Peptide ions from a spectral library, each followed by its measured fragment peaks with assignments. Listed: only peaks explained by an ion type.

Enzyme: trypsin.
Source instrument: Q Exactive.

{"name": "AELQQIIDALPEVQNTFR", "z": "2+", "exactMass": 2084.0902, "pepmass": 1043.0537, "peak_list": [[990.503,100,"y8"],[1402.736,63,"y12"],[1289.650,48,"y11"],[1174.619,39,"y10"],[1103.587,29,"y9"],[1515.818,22,"y13"],[1156.602,10,"y10-H2O"],[665.339,9,"y5"],[242.150,8,"int LQ"],[764.404,8,"y6"],[570.290,7,"b5"],[683.373,7,"b6"],[201.087,6,"b2"],[257.125,6,"int QQ"],[314.172,6,"b3"],[229.119,6,"int ID"],[370.209,5,"int LQQ"],[1644.875,5,"b15-H2O"],[442.228,4,"b4"],[201.123,4,"int ID-CO"],[1626.844,2,"y14-NH3"],[424.219,1,"b4-H2O"]]}
ID confidence: almost certain

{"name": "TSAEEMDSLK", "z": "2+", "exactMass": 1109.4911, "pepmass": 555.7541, "peak_list": [[84.081,100,"immonium K-NH3"],[86.097,100,"immonium L/I"],[129.102,68,"y1-H2O"],[147.113,55,"y1"],[922.420,49,"y8"],[722.341,41,"y6"],[851.382,36,"y7"],[161.092,33,"a2"],[130.086,32,"y1-NH3"],[84.045,31,"immonium E-H2O"],[171.077,26,"b2-H2O"],[593.298,22,"y5"],[347.229,21,"y3"],[189.087,19,"b2"],[242.114,16,"b3-H2O"],[88.040,15,"immonium D"],[1009.451,13,"y9"],[260.198,12,"y2"],[462.257,10,"y4"]]}
ID confidence: almost certain

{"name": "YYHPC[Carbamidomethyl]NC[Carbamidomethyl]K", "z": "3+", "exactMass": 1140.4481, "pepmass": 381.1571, "peak_list": [[136.076,100,"immonium Y"],[678.271,94,"y5"],[301.130,47,"int YH"],[84.081,45,"immonium K-NH3"],[110.072,39,"immonium H"],[129.103,31,"y1-H2O"],[581.218,19,"y4"],[273.135,18,"int YH-CO"],[421.186,14,"y3"],[147.113,10,"y1"],[130.087,9,"y1-NH3"],[258.091,8,"int PC[Carbamidomethyl]"],[408.169,8,"y6²⁺"],[307.145,7,"y2"],[532.166,6,"int PC[Carbamidomethyl]NC[Carbamidomethyl]"],[372.135,6,"int PC[Carbamidomethyl]N"],[275.081,5,"int C[Carbamidomethyl]N"],[87.056,5,"immonium N"],[661.247,4,"y5-NH3"],[564.193,4,"y4-NH3"],[404.160,4,"y3-NH3"],[446.184,4,"b3-H2O"],[235.119,3,"int HP"],[133.043,2,"immonium C(cam)"]]}
ID confidence: almost certain

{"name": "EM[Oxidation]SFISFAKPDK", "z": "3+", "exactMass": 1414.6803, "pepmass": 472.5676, "peak_list": [[792.426,100,"y7"],[120.081,91,"immonium F"],[129.103,88,"y1-H2O"],[359.193,71,"y3"],[207.113,67,"int SF-CO"],[705.393,42,"y6"],[235.108,40,"int SF"],[147.113,35,"y1"],[558.325,33,"y5"],[259.075,31,"b2-H2O"],[905.510,23,"y8"],[173.129,21,"int IS-CO"],[200.140,20,"int AK"],[130.087,19,"y1-NH3"],[213.087,17,"b2-CH4SO"],[487.284,14,"y4"],[102.055,14,"a1"],[201.123,14,"int IS"],[346.108,13,"b3-H2O"],[262.140,11,"y2"],[341.182,8,"y3-H2O"],[330.182,7,"int SFI-H2O"],[348.191,5,"int SFI"],[493.177,4,"b4-H2O"],[306.144,4,"int SFA"]]}
ID confidence: almost certain

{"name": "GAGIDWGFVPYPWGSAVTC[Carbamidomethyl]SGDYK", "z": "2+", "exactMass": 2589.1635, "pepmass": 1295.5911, "peak_list": [[1687.743,100,"y15"],[1427.626,74,"y13"],[1144.495,24,"y11"],[830.337,22,"y7"],[929.405,11,"y8"],[885.423,10,"b9-H2O"],[1000.440,9,"y9"],[1590.693,9,"y14"],[1409.611,7,"y13-H2O"],[1669.721,7,"y15-H2O"],[1786.808,6,"y16"],[391.176,6,"int WGF"],[359.135,6,"int DWG"],[1087.475,6,"y10"],[804.366,6,"b8"],[598.299,6,"int PWGSAV"],[903.432,5,"b9"],[786.360,5,"b8-H2O"],[1990.887,5,"y18"],[600.277,5,"b6"],[729.284,5,"y6"],[310.176,5,"y2"],[506.205,4,"int DWGF"],[244.109,3,"int WG"],[1330.576,3,"y12"],[714.318,3,"y13²⁺"],[414.199,3,"b5"],[284.140,3,"int PW"],[569.257,3,"y5"],[657.299,3,"b7"],[572.283,2,"a6"],[499.230,2,"int PWGSA"],[875.440,2,"a9"],[582.265,2,"b6-H2O"],[396.189,2,"b5-H2O"]]}
ID confidence: almost certain

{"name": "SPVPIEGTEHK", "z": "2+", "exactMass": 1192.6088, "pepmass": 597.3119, "peak_list": [[910.463,100,"b9"],[185.092,41,"b2"],[700.326,23,"y6"],[157.097,20,"a2"],[129.102,19,"y1-H2O"],[110.071,17,"immonium H"],[84.081,16,"immonium K-NH3"],[147.113,15,"y1"],[455.736,14,"y8²⁺"],[183.149,12,"int PI-CO"],[86.097,11,"immonium L/I"],[892.451,10,"b9-H2O"],[284.174,6,"y2"],[159.077,6,"int GT"],[627.296,6,"int PIEGTE"],[571.288,5,"y5"],[130.086,5,"y1-NH3"],[340.188,4,"int PIE"],[294.182,4,"int PVP"],[284.158,4,"b3"],[211.144,3,"int PI"],[266.149,3,"b3-H2O"]]}
ID confidence: almost certain